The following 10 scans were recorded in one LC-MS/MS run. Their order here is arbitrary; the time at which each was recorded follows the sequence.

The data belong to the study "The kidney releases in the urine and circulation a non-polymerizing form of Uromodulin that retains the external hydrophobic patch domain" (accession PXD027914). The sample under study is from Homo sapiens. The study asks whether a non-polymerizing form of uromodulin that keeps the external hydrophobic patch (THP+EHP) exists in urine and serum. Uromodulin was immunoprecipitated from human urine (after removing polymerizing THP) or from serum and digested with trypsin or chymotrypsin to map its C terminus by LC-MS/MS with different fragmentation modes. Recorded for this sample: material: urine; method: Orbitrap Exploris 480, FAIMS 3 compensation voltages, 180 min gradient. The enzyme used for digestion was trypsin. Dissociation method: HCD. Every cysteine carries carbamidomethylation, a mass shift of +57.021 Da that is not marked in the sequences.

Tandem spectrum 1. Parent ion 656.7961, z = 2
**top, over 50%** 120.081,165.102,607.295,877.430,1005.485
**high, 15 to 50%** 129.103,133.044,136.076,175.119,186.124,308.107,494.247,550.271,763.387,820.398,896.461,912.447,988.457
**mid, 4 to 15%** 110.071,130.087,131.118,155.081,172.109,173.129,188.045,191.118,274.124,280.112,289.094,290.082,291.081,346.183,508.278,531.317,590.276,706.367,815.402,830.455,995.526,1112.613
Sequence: FCQGGGVGGFGGGR (prob. 0.99)
Peak assignments: Imm-F 120.081 | Imm-C(cam) 133.044 | y1 175.119 | a2 280.112 | int. CQ 289.094 | b2 308.107 | y4 346.183 | y6 550.271 | y7-NH3 590.276 | y7 607.295 | y8 706.367 | y9 763.387 | y10 820.398 | y11 877.430 | y12-NH3 988.457 | y12 1005.485
Elution time: 35.3 minutes

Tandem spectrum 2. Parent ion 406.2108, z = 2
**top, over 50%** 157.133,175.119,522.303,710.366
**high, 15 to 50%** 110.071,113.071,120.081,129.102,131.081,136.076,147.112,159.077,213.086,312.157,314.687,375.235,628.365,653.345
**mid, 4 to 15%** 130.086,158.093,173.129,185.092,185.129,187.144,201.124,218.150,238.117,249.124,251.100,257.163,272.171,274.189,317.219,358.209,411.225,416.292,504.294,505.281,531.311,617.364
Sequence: TGMFTVR (prob. 0.99)
Peak assignments: Imm-F 120.081 | a2 131.081 | y1-NH3 158.093 | b2 159.077 | int. TV-CO 173.129 | y1 175.119 | int. TV 201.124 | int. FT 249.124 | y2-NH3 257.163 | y2 274.189 | y3-NH3 358.209 | y3 375.235 | y4-H2O 504.294 | y4-NH3 505.281 | y4 522.303 | y5 653.345 | y6 710.366
Elution time: 32.9 minutes

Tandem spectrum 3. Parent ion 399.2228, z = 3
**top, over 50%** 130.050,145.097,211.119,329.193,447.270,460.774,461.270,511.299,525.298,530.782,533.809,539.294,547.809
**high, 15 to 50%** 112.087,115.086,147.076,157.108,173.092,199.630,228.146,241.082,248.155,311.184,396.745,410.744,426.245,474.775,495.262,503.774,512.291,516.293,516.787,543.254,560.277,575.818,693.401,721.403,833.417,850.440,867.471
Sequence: TARPPLREQQ (prob. 0.99)
Peak assignments: Imm-R-NH3 112.087 | y1-NH3 130.050 | a2 145.097 | y1 147.076 | b2 173.092 | int. AR 228.146 | b3-H2O 311.184 | b3 329.193 | b7 2+ 396.745 | b4 426.245 | b8 2+ 461.270 | y8-NH3 2+ 503.774 | y8 2+ 512.291 | b9-H2O 2+ 516.293 | b9-NH3 2+ 516.787 | b9 2+ 525.298 | y9-NH3 2+ 539.294 | y4-NH3 543.254 | y9 2+ 547.809 | y4 560.277 | int. PPLREQ 721.403 | y7-NH3 850.440 | y7 867.471
Elution time: 15.3 minutes

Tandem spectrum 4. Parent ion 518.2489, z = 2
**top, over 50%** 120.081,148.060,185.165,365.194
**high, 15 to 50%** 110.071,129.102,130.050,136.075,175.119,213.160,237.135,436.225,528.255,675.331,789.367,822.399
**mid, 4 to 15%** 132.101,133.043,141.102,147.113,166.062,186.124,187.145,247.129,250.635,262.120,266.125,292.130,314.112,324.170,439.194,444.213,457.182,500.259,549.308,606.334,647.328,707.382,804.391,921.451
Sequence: VHQYFNVE (prob. 0.99)
Peak assignments: Imm-H 110.071 | Imm-F 120.081 | y1-H2O 130.050 | Imm-Y 136.075 | y1 148.060 | b2 237.135 | y2 247.129 | int. FN 262.120 | int. HQ 266.125 | int. QY 292.130 | b3 365.194 | a4 500.259 | b4 528.255 | a5 647.328 | b5 675.331 | b6 789.367
Elution time: 39.0 minutes

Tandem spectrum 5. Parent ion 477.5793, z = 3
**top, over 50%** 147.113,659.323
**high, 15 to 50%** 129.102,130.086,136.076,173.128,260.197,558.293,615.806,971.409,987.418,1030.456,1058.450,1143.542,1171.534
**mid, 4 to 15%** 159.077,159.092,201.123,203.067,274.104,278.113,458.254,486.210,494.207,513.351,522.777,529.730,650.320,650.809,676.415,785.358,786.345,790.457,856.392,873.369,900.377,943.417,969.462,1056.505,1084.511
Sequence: ISDAEQRGENALK (prob. 0.99)
Peak assignments: y1-H2O 129.102 | y1-NH3 130.086 | y1 147.113 | a2 173.128 | b2 201.123 | int. SD 203.067 | y2 260.197 | int. SDA 274.104 | y8 2+ 458.254 | y9 2+ 522.777 | y10 2+ 558.293 | y11 2+ 615.806 | y12-H2O 2+ 650.320 | y12-NH3 2+ 650.809 | y12 2+ 659.323 | a11 1143.542 | b11 1171.534
Elution time: 17.7 minutes

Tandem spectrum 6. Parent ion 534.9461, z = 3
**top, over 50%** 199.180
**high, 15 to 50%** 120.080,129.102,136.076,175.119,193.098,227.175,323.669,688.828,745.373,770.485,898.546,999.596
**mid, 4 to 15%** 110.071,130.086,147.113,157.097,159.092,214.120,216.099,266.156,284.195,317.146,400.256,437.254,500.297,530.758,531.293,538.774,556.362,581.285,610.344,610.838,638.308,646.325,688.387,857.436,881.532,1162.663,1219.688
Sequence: ILTNTWLDDRAER (prob. 0.99)
Peak assignments: Imm-W 159.092 | y1 175.119 | a2 199.180 | int. TN 216.099 | b2 227.175 | y4 2+ 266.156 | int. TNT 317.146 | y5 2+ 323.669 | y8 2+ 530.758 | y4 531.293 | y9 2+ 581.285 | y10 2+ 638.308 | y5 646.325 | y11 2+ 688.828 | y12 2+ 745.373
Elution time: 55.4 minutes

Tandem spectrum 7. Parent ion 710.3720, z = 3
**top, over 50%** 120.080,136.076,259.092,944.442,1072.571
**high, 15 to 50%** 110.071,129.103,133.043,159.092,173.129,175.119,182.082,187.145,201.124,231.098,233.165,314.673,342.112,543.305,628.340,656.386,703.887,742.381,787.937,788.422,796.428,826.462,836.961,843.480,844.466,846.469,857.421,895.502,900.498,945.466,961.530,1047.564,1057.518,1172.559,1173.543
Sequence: RAFPALTSLDLSDNPGLGER (prob. 0.99)
Peak assignments: Imm-F 120.080 | int. SL-CO 173.129 | y1 175.119 | int. SL 201.124 | y6 2+ 314.673 | b5 543.305 | y6 628.340 | b6 656.386 | y7 742.381 | b8-H2O 826.462 | b8 844.466 | y8 857.421 | y9 944.442 | y10 1057.518 | b10 1072.571 | y11 1172.559
Elution time: 94.0 minutes

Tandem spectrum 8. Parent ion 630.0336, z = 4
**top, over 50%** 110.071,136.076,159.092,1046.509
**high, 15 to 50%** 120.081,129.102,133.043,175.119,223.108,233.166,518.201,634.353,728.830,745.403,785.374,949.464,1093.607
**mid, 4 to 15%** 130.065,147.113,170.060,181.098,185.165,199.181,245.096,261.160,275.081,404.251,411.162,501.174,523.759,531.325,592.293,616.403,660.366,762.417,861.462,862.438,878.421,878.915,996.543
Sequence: CNTAAPM[Oxidation]WLN[Deamidated]GTHPSSDEGIVSR (prob. 0.85); CNTAAP[Oxidation]MWLN[Deamidated]GTHPSSDEGIVSR (prob. 0.10)
Peak assignments, assuming the first: Imm-H 110.071 | a1 133.043 | Imm-W 159.092 | y1 175.119 | int. PM[Oxidation] 245.096 | b2 275.081 | int. N[Deamidated]GTH 411.162 | b5-NH3 501.174 | b5 518.201 | y10 2+ 523.759 | y5 531.325 | y11 2+ 592.293 | y6 660.366 | y14 2+ 728.830 | y15 2+ 785.374 | y8 862.438 | y16 2+ 878.421 | y16 2+ 13C 878.915 | y9 949.464 | y10 1046.509
Elution time: 69.0 minutes

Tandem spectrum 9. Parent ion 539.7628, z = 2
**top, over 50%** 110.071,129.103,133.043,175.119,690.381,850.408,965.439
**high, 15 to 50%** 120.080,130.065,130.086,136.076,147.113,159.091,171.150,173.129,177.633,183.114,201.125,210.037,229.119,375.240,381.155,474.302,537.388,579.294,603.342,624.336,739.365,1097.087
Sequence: LDCSEVTVR (prob. 0.99)
Peak assignments: Imm-C(cam) 133.043 | y1 175.119 | a2 201.125 | b2 229.119 | y3 375.240 | y4 474.302 | y5 603.342 | y6 690.381 | y7 850.408 | y8 965.439
Elution time: 28.3 minutes

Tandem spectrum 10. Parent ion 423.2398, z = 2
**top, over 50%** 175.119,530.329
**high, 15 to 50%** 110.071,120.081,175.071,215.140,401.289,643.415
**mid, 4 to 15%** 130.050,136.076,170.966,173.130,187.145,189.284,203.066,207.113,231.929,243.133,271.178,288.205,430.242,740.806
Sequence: DSLELIR (prob. 0.99)
Peak assignments: a2 175.071 | y1 175.119 | b2 203.066 | int. LE-CO 215.140 | int. LE 243.133 | y2-NH3 271.178 | y2 288.205 | y3 401.289 | y4 530.329 | y5 643.415
Elution time: 52.9 minutes